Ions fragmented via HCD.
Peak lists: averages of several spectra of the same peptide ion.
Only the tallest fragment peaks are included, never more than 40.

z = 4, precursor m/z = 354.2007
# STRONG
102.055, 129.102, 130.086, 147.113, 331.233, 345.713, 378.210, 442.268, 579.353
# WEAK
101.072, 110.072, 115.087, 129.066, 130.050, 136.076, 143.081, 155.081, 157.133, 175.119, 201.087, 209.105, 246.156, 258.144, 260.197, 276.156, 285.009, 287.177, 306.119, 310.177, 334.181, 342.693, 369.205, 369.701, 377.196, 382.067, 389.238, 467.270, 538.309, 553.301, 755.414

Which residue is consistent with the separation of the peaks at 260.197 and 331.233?
Peak-to-peak difference 71.036; matches alanine (A), residue mass 71.037.

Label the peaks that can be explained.
y1 +K 147.113; y2 +L 260.197; y3 +A 331.233; b6^2+ 342.693; b7 +A 755.414; b7^2+ 378.210; b8^3+ +A 276.156; y1-H2O 129.102; y1-NH3 130.086; y4-NH3 442.268; b4-H2O 467.270; b6-NH3^2+ 334.181; b7-H2O^2+ 369.205; b7-NH3^2+ 369.701; int AA-CO 115.087; int AA 143.081; int AE 201.087; Imm-Q 101.072; Imm-E 102.055

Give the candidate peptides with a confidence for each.
- RKAEQAAAEQALK - very strong, 99%

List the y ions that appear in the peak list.
y1, y2 and y3.

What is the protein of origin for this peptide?
Ribonuclease 3 (rnc, P0A7Y0), residues 209 to 221.

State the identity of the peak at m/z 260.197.
The signal at m/z 260.197 is annotated y2: the last 2 residues (LK), charge 1+.